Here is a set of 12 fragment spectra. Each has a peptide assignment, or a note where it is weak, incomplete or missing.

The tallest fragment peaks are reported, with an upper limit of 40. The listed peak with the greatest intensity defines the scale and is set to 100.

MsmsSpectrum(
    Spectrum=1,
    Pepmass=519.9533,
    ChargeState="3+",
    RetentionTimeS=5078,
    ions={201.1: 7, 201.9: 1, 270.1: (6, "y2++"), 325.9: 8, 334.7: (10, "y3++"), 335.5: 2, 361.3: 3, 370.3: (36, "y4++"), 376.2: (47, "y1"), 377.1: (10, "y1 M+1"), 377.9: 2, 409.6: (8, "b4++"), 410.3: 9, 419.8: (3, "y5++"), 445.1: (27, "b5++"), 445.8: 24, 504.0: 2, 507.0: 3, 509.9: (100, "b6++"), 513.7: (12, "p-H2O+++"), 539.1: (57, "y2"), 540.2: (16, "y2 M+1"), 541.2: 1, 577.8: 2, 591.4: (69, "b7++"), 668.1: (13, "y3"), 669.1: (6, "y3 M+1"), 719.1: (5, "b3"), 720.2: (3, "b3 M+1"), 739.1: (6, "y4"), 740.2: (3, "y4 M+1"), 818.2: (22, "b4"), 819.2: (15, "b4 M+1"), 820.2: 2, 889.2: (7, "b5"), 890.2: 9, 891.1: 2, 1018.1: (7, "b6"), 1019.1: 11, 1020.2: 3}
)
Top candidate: (tmt)-YYYVAEYK(tmt) via the M+1 peak
Probability: 0.99
Calculated mass: 1555.8328 Da; Bond coverage: 5 of 7; Observed mass: 1556.838 Da (M+1 peak)

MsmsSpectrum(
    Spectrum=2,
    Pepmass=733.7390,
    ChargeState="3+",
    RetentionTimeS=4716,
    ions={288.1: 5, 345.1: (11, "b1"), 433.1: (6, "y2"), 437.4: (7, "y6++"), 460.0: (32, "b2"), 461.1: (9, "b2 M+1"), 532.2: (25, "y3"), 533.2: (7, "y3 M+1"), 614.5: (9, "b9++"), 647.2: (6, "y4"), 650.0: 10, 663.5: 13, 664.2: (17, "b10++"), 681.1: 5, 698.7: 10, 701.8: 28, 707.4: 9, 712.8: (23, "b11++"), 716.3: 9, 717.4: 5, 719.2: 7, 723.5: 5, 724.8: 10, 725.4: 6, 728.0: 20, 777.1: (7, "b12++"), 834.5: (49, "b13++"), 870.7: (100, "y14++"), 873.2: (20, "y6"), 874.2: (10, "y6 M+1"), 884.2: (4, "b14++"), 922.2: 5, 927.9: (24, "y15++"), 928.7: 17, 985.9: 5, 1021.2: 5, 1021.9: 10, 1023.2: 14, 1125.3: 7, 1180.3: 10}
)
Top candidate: (tmt)-N(deam)DIRPLSNSVPEDVGK(tmt)
Probability: 0.90
Runners-up: (tmt)-NDIRPLSN(deam)SVPEDVGK(tmt), probability 0.05
The site of the modification is ambiguous.
Calculated mass: 2198.1949 Da; Bond coverage: 8 of 15; Observed mass: 2198.195 Da

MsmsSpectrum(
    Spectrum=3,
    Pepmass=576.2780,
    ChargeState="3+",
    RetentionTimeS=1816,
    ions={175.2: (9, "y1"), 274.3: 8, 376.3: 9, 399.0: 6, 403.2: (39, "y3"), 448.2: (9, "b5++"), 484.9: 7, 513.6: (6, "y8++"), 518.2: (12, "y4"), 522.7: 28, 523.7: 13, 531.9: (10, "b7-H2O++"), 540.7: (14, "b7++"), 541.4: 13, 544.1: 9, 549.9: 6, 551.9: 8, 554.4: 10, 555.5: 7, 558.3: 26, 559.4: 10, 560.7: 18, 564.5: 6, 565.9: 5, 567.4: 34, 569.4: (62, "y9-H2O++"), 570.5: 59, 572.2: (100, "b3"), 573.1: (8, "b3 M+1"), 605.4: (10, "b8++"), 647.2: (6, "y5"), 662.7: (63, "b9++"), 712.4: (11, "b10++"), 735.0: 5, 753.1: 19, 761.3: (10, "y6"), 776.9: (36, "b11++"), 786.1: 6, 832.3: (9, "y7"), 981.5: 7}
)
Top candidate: (tmt)-NIDEH(cam)ANEDVER
Probability: 0.70
Observed mass: 1725.812 Da

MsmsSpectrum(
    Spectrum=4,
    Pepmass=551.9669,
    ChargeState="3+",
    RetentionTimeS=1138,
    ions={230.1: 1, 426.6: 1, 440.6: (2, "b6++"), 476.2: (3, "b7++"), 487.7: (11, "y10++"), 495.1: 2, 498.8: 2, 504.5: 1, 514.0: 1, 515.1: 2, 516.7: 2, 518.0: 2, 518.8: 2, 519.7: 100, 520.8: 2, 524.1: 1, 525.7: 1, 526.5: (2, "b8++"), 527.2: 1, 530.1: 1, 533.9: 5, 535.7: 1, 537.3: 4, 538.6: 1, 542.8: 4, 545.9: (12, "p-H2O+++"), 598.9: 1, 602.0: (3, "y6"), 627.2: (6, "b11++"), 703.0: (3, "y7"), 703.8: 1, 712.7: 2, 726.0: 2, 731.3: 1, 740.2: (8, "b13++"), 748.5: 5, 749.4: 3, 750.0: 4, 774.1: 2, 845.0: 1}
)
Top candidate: (tmt)-PRPTQAATSGGPER
Probability: 0.99
Calculated mass: 1652.8797 Da; Bond coverage: 6 of 13; Observed mass: 1652.879 Da

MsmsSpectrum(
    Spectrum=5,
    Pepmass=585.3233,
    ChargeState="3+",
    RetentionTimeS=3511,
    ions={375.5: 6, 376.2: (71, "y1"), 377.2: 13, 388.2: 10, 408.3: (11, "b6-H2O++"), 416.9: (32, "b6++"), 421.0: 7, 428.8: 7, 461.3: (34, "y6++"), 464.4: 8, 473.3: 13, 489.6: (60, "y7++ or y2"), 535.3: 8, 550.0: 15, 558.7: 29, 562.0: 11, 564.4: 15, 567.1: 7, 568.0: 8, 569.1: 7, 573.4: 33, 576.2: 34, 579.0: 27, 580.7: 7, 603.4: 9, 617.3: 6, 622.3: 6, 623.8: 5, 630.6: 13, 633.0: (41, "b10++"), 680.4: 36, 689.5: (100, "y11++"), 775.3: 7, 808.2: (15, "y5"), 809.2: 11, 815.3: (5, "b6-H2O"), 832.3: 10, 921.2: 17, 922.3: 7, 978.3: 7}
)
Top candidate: (tmt)-FQVGDGIGM(ox)DLK(tmt)
Probability: 0.99
Calculated mass: 1752.9486 Da; Bond coverage: 5 of 11; Observed mass: 1752.948 Da

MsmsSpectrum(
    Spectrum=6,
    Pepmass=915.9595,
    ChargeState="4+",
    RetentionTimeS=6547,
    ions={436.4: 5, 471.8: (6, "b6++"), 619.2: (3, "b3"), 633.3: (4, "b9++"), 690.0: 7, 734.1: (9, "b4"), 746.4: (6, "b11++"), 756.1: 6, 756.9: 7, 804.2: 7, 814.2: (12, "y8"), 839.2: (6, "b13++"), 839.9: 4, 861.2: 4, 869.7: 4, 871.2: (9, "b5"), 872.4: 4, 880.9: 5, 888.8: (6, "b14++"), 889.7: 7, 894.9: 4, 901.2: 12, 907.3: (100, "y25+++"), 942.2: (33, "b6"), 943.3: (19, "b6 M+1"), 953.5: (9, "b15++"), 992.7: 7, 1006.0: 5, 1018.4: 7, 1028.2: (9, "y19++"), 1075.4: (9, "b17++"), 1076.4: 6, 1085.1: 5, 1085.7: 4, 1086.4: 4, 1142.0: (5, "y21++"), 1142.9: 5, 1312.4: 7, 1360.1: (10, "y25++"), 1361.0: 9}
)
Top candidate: (tmt)-YLLDHAPPEILDAVEEN(deam)GETC(cam)LHQAAALGQR
Probability: 0.75
Observed mass: 3659.809 Da

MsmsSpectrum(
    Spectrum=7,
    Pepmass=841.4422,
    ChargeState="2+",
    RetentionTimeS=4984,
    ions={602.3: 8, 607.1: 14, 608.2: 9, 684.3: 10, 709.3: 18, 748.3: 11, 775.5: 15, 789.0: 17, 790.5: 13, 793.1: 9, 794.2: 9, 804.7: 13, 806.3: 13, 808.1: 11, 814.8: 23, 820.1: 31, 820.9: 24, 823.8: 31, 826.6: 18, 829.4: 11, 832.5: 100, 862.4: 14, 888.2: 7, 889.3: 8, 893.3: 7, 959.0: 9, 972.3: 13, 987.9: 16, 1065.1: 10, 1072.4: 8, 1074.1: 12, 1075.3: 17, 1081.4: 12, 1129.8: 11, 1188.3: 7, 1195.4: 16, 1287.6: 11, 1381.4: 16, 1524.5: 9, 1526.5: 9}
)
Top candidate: unidentified
Observed mass: 1680.870 Da

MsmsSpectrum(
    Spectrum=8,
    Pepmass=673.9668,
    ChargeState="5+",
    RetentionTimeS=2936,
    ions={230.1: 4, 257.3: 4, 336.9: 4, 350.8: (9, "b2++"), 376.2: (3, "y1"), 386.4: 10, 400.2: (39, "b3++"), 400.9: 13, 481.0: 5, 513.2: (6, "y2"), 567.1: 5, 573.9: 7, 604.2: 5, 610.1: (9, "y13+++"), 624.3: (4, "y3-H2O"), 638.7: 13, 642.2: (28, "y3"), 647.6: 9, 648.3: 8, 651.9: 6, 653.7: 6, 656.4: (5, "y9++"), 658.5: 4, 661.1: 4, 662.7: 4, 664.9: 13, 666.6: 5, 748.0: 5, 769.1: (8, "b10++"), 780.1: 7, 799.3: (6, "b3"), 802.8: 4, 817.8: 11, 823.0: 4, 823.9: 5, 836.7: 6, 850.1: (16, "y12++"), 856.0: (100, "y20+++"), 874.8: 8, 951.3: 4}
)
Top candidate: (tmt)-K(tmt)LVPPVVDDDEEEERQIGNTEHK(tmt) via the M+2 peak
Probability: 0.99
Calculated mass: 3362.7926 Da; Bond coverage: 8 of 22; Observed mass: 3364.798 Da (M+2 peak)

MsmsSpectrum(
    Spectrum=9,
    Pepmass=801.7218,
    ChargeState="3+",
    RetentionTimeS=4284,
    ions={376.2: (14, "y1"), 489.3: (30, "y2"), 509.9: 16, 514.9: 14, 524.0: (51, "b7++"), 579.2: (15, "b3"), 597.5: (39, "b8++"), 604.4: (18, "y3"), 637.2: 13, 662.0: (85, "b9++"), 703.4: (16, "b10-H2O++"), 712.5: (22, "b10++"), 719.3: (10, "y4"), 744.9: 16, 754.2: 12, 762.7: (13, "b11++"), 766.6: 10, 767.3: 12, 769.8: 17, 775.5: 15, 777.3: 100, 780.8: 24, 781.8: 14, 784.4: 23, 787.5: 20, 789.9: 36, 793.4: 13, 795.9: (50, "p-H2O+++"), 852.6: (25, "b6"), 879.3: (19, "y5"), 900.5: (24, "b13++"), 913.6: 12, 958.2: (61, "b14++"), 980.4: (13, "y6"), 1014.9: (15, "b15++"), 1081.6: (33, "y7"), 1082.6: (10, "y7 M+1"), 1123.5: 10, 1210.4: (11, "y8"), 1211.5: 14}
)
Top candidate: (tmt)-AYDATTH(cam)FETTC(cam)DDIK(tmt)
Probability: 0.85
Calculated mass: 2402.1466 Da; Bond coverage: 11 of 15; Observed mass: 2402.144 Da

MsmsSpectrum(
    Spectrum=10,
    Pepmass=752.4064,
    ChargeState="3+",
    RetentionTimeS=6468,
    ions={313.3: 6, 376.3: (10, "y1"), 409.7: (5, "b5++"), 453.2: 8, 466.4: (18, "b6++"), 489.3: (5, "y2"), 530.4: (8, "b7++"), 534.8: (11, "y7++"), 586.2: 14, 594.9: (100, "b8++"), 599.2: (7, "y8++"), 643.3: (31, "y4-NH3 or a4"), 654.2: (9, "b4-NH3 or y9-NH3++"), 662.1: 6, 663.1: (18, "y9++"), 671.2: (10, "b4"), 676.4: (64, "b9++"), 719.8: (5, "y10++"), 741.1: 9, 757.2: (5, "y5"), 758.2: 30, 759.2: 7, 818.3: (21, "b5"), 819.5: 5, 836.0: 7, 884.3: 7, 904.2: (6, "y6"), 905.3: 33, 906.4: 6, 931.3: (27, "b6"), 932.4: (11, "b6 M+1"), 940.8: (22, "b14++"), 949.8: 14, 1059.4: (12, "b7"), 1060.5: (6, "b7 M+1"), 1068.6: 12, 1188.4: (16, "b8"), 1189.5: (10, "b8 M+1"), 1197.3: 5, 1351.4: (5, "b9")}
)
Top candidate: (tmt)-ALEQFLQEYFD(-h2o)GNLK(tmt)
Probability: 0.85
Calculated mass: 2254.2040 Da; Bond coverage: 9 of 14; Observed mass: 2254.197 Da

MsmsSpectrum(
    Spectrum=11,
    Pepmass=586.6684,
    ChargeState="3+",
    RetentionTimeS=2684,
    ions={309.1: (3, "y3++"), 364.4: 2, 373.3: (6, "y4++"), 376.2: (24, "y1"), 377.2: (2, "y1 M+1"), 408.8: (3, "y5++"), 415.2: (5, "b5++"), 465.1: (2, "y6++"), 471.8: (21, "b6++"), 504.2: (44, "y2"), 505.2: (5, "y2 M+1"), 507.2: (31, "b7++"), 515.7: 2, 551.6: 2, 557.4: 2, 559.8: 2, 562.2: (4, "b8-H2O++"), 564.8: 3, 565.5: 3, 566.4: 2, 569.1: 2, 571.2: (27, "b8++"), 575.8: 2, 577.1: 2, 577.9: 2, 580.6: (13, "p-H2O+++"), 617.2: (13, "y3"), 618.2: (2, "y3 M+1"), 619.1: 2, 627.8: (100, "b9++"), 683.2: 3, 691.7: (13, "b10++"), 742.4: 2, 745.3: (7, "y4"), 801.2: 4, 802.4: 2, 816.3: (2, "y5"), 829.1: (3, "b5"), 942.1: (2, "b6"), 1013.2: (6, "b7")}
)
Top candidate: (tmt)-N(deam)NNQQLAQLQK(tmt)
Probability: 0.35
Runners-up: (tmt)-NNN(deam)QQLAQLQK(tmt), probability 0.30; (tmt)-NN(deam)NQQLAQLQK(tmt), probability 0.25; (tmt)-NNNQQ(deam)LAQLQK(tmt), probability 0.05
The site of the modification is ambiguous.
Observed mass: 1756.983 Da

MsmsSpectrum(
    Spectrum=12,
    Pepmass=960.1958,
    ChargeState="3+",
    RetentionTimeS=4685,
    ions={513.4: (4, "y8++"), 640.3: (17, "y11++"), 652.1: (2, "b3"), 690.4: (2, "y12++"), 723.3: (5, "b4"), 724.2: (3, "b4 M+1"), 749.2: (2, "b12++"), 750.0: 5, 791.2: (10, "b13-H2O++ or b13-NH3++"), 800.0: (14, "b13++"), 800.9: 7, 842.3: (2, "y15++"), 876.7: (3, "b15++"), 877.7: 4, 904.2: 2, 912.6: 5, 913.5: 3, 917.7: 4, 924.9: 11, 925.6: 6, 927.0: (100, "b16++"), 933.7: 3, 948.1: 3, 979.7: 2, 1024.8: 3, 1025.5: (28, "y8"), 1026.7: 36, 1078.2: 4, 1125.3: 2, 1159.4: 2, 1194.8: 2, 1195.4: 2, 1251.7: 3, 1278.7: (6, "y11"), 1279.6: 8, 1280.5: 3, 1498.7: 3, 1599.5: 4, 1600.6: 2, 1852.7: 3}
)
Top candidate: (tmt)-HWVAPGGPYSSETPGVPSPIAALK(tmt) via the M+2 peak
Probability: 0.90
Calculated mass: 2875.5638 Da; Bond coverage: 7 of 23; Observed mass: 2877.566 Da (M+2 peak)

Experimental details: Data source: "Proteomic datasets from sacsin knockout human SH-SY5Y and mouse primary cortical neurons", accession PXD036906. This one is from Mus musculus. Protein cleavage by trypsin. Fragmentation method: CID. MS2 resolution: low (0.5 m/z tolerance).